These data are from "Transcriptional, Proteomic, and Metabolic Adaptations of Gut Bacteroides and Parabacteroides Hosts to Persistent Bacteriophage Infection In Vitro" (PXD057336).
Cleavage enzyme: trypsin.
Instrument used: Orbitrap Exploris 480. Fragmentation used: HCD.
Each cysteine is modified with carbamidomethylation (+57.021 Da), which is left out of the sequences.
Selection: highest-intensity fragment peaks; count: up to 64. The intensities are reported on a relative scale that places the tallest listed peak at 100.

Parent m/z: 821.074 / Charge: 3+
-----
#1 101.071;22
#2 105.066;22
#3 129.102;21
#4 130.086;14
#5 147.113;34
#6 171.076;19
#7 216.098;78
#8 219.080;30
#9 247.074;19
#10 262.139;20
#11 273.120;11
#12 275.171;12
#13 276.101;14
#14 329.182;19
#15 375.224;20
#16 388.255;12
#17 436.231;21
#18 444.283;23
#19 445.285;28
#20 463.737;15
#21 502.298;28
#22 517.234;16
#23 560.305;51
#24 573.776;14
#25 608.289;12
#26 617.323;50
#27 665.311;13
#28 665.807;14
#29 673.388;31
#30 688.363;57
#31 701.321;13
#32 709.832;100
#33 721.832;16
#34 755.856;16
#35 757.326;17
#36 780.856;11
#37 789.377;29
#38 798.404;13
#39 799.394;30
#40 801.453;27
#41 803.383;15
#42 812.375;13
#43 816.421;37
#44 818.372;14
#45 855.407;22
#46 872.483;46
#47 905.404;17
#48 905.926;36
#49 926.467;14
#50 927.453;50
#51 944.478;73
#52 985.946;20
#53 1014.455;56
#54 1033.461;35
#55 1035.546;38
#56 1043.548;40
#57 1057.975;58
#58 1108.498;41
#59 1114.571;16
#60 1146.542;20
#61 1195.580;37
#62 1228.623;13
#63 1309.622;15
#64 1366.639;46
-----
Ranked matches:
#1 SQLSDKDMQLSNAVQQAN(deam)NLQK (good, 90%)
#2 SQLSDKDMQLSNAVQQANN(deam)LQK (speculative, 5%)
The peaks do not settle the modification site.
Molecular formula: C100H169N31O39S; Monoisotopic mass: 2460.1915 Da; Backbone bonds with an ion: 15 of 21; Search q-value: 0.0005
Ion assignments for the first candidate: 147.113: y1 +K | 275.171: y2 +Q | 388.255: y3 +L | 502.298: y4 +N | 617.323: y5 +N(deam) | 688.363: y6 +A | 816.421: y7 +Q | 944.478: y8 +Q | 1043.548: y9 +V | 1228.623: y11 +NA | 216.098: b2 +SQ | 329.182: b3 +L | 905.404: b8 | 1033.461: b9 +Q | 517.234: b9^2 | 1146.542: b10 +L | 573.776: b10^2 | 709.832: b13^2 +SNA | 129.102: y1-H2O | 130.086: y1-NH3 | 799.394: y7-NH3 | 927.453: y8-NH3 | 608.289: b11-H2O^2 | 665.311: b12-H2O^2 | 701.321: b13-NH3^2 | 219.080: int. DM-CO | 247.074: int. DM | 273.120: int. SNA | 101.071: Imm-Q | 665.807: b12-H2O^2 isotope